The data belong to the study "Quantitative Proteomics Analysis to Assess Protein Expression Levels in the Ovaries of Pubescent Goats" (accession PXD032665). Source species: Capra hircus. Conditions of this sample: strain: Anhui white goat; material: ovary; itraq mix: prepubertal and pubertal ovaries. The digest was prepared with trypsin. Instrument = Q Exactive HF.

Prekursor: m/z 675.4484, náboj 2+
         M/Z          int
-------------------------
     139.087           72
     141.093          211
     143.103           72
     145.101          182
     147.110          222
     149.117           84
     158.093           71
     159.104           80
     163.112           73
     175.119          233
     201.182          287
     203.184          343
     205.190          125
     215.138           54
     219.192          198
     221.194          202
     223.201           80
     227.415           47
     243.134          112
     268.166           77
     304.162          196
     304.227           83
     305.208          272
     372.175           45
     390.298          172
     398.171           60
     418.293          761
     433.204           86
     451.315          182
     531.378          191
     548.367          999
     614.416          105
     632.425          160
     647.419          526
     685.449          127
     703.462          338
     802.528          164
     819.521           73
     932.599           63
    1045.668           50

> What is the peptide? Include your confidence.
[+304.2054]-IITAVPK[+304.2054]
Reliability: 99%

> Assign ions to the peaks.
548.367 = y2, 418.293 = b1, 703.462 = b4, 305.208 = cleaved tag, 531.378 = b2, 451.315 = y1, 390.298 = a1, 802.528 = b5, 632.425 = b3, 685.449 = b4-H2O, 614.416 = b3-H2O, 819.521 = y5, 932.599 = y6, 215.138 = internal-IT